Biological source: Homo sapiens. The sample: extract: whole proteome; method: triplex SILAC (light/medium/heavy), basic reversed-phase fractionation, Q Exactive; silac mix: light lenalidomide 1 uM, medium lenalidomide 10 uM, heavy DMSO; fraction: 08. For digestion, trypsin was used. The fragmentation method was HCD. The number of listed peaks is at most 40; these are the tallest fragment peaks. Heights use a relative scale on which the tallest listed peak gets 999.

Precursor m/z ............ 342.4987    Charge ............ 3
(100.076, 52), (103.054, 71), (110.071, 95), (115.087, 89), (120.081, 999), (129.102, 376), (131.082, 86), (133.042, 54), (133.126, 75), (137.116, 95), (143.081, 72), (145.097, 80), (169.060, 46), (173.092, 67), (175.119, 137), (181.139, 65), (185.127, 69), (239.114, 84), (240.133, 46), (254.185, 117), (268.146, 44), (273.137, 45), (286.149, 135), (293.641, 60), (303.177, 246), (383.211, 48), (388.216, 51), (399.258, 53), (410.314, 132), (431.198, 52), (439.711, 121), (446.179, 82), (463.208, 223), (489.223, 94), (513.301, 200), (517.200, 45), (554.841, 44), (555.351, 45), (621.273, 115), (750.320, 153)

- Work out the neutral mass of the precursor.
  1024.474 Da, where the mass equals 3 times (m/z − 1.00728).

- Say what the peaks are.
  175.119 y1 +R | 303.177 y2 +Q | 463.208 y3 +C[Carbamidomethyl] | 621.273 y5 +GT | 750.320 y6 +E | 439.711 y7++ +K | 286.149 y2-NH3 | 446.179 y3-NH3 | 431.198 y7-NH3++ | 273.137 b5-H2O++ | 120.081 Imm-F | 133.042 Imm-C(cam)

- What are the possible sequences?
  * FKEGTC[Carbamidomethyl]QR (prob. 99%)

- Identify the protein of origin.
  tRNA (guanine(26)-N(2))-dimethyltransferase (TRMT1, Q9NXH9), residues 609 to 616.